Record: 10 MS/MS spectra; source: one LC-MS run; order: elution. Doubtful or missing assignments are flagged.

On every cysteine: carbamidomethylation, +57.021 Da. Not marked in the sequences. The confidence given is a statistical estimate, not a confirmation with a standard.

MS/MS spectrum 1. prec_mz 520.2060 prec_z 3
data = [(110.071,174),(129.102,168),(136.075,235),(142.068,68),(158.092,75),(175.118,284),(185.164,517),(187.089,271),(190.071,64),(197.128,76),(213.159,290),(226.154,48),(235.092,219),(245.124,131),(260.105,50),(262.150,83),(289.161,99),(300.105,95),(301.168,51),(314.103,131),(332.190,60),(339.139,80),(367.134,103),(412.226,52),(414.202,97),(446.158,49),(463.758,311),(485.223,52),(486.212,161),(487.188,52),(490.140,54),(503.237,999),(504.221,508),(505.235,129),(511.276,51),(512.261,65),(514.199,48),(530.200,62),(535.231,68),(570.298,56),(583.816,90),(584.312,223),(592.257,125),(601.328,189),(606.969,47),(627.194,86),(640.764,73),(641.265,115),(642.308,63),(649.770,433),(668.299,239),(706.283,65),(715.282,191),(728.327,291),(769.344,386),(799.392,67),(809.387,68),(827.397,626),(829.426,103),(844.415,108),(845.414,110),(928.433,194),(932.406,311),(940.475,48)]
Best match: M(+15.99)MN(-17.03)GGHYTYSENR (70%); alternatively MM(+15.99)N(-17.03)GGHYTYSENR (5%)
Labelled peaks, assuming the first: H immonium = 110.071, Y immonium = 136.075, y_1-17 = 158.092, y_1 = 175.118, y_2 = 289.161, b_6^2 = 314.103, b_8^2 = 446.158, b_5 = 490.140, y_4 = 505.235, precursor-18^3 = 514.199, y_8^2 = 535.231, y_10^2 = 592.257, b_6 = 627.194, y_11^2 = 640.764, y_11^2 13C = 641.265, y_5 = 668.299, y_12^2 = 706.283, y_6 = 769.344, y_7 = 932.406

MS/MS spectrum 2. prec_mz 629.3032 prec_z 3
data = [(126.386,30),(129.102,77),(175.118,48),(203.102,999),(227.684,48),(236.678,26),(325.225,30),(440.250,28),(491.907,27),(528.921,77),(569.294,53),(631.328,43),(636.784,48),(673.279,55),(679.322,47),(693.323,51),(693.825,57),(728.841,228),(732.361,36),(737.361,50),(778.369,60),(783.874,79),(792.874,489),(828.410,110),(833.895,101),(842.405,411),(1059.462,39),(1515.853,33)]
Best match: KPVDEYKDCHLAQVPS (99%)
Modifications: only the fixed ones; Chemical formula: C82H128N22O27S; Error: -8.6 ppm; Share of listed intensity explained: 77%; Cleavages seen: 9 of 15; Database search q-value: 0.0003
Labelled peaks: y_2 = 203.102, b_3 = 325.225, b_4 = 440.250, b_5 = 569.294, b_10^2 = 636.784, b_11^2 = 693.323, b_11^2 13C = 693.825, b_12^2 = 728.841, b_6 = 732.361, b_13-18^2 = 783.874, b_13^2 = 792.874, b_14-17^2 = 833.895, b_14^2 = 842.405

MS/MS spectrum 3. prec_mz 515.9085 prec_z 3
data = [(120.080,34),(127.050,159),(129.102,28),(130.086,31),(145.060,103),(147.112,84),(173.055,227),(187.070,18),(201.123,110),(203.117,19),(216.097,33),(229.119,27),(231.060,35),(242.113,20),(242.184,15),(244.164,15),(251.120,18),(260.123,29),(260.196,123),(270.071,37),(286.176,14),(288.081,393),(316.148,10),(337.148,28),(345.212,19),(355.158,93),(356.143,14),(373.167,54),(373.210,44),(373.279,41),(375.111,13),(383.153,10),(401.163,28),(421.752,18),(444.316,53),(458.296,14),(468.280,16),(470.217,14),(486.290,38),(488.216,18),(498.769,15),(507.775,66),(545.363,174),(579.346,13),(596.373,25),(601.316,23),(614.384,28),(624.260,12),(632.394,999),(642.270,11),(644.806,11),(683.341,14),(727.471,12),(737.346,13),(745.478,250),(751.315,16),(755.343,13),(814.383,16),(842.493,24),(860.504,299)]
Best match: ADAPMFVMGVNHEK (80%)
Labelled peaks: F immonium = 120.080, y_1-18 = 129.102, y_1-17 = 130.086, y_1 = 147.112, b_2 = 187.070, b_4-18 = 337.148, b_4 = 355.158, y_11^2 = 644.806, y_6 = 683.341, y_7 = 814.383

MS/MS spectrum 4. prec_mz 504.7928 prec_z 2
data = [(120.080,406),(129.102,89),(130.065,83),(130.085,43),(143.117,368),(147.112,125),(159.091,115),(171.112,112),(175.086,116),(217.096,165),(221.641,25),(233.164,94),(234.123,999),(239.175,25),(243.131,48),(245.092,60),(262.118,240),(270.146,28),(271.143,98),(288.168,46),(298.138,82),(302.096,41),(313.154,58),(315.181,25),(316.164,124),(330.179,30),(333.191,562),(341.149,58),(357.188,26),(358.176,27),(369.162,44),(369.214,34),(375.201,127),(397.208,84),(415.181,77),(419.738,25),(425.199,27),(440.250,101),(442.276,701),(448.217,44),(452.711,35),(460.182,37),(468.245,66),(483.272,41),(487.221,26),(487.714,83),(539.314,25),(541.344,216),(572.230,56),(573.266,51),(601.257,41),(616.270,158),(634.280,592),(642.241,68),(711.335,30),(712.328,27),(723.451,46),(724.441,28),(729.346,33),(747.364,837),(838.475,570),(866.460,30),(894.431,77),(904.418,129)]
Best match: AVDS(-18.01)LVPIGR (20%); alternatively AVD(-18.01)SLVPIGR (5%)
Labelled peaks, assuming the first: a_2 = 143.117, b_2 = 171.112, int(DS(-18.01)L) = 298.138, int(VDS(-18.01)L) = 397.208, y_8^2 = 419.738, a_5 = 440.250, y_4 = 442.276, b_5 = 468.245, y_5 = 541.344, y_7 = 723.451, y_8 = 838.475

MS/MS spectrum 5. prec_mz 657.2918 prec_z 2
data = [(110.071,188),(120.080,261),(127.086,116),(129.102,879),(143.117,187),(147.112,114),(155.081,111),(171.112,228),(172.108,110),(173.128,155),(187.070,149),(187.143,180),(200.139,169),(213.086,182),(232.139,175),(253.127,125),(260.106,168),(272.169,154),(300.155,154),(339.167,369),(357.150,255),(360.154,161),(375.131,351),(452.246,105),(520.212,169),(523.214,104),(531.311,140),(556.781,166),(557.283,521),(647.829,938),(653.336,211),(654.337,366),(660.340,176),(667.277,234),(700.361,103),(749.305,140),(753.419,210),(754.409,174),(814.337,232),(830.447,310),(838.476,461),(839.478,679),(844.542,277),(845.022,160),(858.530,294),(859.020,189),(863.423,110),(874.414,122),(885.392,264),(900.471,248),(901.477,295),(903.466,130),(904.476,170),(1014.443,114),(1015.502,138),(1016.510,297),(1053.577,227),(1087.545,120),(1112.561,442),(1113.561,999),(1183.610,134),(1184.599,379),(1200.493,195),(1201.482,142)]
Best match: LGEEAFFYHSN (98%)
Modifications: none; Chemical formula: C61H80N14O19; Error: -2.6 ppm; Share of listed intensity explained: 16%; Cleavages seen: 8 of 10; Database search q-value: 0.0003
Labelled peaks: H immonium = 110.071, F immonium = 120.080, a_2 = 143.117, b_2 = 171.112, b_3 = 300.155, y_3 = 357.150, y_4 = 520.212, y_5 = 667.277, y_6 = 814.337, y_7 = 885.392, y_8 = 1014.443, y_10 = 1200.493

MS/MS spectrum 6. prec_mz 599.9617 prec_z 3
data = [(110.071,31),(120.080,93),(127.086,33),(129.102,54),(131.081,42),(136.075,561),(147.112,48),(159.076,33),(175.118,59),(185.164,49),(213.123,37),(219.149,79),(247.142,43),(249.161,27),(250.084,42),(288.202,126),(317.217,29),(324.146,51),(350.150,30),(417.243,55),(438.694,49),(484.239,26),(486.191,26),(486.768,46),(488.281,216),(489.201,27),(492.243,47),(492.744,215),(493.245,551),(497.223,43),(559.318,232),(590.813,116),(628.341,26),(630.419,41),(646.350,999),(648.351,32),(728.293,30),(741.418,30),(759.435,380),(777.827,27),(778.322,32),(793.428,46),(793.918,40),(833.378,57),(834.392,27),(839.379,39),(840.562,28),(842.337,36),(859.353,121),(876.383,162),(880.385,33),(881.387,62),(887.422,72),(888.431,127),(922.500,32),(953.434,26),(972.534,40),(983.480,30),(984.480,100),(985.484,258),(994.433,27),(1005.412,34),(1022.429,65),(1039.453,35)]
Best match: VFDK(+43.01)DGNGYISAAELR (85%)
Modifications: carbamylation on K4; Chemical formula: C78H120N22O27; Error: -3.4 ppm; Share of listed intensity explained: 54%; Cleavages seen: 9 of 15; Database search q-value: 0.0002
Labelled peaks: F immonium = 120.080, int(SA-28) = 131.081, Y immonium = 136.075, int(SA) = 159.076, y_1 = 175.118, a_2 = 219.149, b_2 = 247.142, y_2 = 288.202, y_3 = 417.243, b_8^2 = 438.694, y_4 = 488.281, y_5 = 559.318, y_6-18 = 628.341, y_6 = 646.350, y_7-18 = 741.418, y_7 = 759.435, b_8-17 = 859.353, b_8 = 876.383, y_8 = 922.500, b_9 = 1039.453

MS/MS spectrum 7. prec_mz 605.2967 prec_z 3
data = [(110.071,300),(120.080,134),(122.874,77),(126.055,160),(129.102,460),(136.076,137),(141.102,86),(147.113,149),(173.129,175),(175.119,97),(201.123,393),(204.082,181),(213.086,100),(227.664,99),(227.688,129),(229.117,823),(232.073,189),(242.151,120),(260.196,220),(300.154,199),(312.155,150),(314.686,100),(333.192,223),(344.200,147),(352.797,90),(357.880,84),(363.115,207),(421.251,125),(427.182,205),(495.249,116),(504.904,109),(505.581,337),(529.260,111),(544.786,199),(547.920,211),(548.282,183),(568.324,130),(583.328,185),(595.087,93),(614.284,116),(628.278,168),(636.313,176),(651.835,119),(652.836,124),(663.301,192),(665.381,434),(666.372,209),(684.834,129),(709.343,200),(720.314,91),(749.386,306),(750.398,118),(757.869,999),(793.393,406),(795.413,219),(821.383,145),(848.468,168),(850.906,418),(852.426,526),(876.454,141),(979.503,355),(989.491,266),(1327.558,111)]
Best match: IDAPDVDVHGPDWHLK (99%)
Modifications: none; Chemical formula: C82H120N22O25; Error: -6.2 ppm; Share of listed intensity explained: 53%; Cleavages seen: 12 of 15; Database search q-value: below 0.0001
Labelled peaks: H immonium = 110.071, y_1-18 = 129.102, y_1 = 147.113, a_2 = 201.123, int(PD) = 213.086, b_2 = 229.117, y_2 = 260.196, b_3 = 300.154, int(PDV) = 312.155, int(PDVD) = 427.182, y_8^2 = 495.249, y_13^3 = 505.581, y_14^3 = 529.260, y_9^2 = 544.786, y_4 = 583.328, y_11^2 = 651.835, y_12^2 = 709.343, y_13^2 = 757.869, y_14^2 = 793.393, y_6 = 795.413, y_15^2 = 850.906, y_7 = 852.426, y_8 = 989.491

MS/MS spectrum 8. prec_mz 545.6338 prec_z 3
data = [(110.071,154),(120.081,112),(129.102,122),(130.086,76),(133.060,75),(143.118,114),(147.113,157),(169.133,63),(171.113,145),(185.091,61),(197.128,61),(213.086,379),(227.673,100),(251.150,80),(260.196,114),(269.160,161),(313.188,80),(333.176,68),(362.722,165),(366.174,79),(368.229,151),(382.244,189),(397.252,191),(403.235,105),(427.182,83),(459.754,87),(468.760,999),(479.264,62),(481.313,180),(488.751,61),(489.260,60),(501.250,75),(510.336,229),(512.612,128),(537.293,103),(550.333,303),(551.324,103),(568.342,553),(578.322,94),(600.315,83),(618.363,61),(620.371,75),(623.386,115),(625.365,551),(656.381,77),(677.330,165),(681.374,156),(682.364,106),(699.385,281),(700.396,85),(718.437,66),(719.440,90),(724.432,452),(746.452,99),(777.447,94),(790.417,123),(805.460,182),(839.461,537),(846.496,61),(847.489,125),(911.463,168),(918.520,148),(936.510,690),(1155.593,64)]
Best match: (+43.01)-VPKISMPDVDLHLK (85%)
Modifications: carbamylation on the N-terminus; Chemical formula: C73H123N19O21S; Error: -4.0 ppm; Share of listed intensity explained: 67%; Cleavages seen: 11 of 13; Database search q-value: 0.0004
Labelled peaks: H immonium = 110.071, y_1-18 = 129.102, y_1-17 = 130.086, y_1 = 147.113, int(PD-28) = 185.091, int(PD) = 213.086, int(LH) = 251.150, y_2 = 260.196, y_5^2 = 313.188, y_6^2 = 362.722, int(DLH) = 366.174, b_3 = 368.229, y_3 = 397.252, int(PDVD) = 427.182, y_8-18^2 = 459.754, y_8^2 = 468.760, int(DLHL) = 479.264, b_4 = 481.313, y_4 = 510.336, b_5-18 = 550.333, b_5 = 568.342, y_5 = 625.365, b_6-18 = 681.374, b_6-17 = 682.364, b_6 = 699.385, y_6 = 724.432, y_7 = 839.461, b_8 = 911.463, y_8 = 936.510

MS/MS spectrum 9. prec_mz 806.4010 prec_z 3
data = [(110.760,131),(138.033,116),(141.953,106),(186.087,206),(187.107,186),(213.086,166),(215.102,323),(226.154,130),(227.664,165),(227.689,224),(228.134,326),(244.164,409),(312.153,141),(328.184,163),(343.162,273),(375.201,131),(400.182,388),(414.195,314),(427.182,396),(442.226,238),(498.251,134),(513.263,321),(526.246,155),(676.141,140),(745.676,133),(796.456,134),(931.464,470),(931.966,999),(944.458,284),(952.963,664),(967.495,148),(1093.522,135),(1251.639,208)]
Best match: VDINAPDVDVQGPDWHLK(+43.01)MPK (35%)
Labelled peaks: a_2 = 187.107, b_2 = 215.102, y_2-18 = 226.154, y_2 = 244.164, int(PDV) = 312.153, b_3 = 328.184, y_3 = 375.201, int(DVQG) = 400.182, int(DINA) = 414.195, int(PDVD) = 427.182, b_4 = 442.226, b_5 = 513.263, int(PDVDV) = 526.246, y_6 = 796.456, y_16-17^2 = 944.458, y_16^2 = 952.963, y_19-17^2 = 1093.522, y_10 = 1251.639

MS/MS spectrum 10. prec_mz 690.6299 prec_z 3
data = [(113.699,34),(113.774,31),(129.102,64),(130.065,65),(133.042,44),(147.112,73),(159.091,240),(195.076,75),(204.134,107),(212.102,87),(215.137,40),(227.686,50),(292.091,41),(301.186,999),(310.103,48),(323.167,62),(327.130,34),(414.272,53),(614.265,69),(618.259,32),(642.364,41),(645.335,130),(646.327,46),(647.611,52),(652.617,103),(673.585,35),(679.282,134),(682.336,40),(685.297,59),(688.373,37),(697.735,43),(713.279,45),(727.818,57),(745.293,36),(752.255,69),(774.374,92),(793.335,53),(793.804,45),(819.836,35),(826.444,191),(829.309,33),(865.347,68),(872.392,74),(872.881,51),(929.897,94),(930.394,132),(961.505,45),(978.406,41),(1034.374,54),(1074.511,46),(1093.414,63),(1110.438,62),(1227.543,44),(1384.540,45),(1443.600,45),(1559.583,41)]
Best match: no peptide assigned

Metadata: The sample was sourced from Homo sapiens. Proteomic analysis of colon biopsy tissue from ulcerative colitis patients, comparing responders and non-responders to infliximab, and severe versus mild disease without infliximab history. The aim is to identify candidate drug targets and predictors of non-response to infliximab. Experimental condition: material: colon biopsy tissue; clinical group: severe ulcerative colitis; treatment: none (no infliximab history). Enzyme: trypsin. The spectra come from Orbitrap Exploris 480, and fragmentation was by HCD.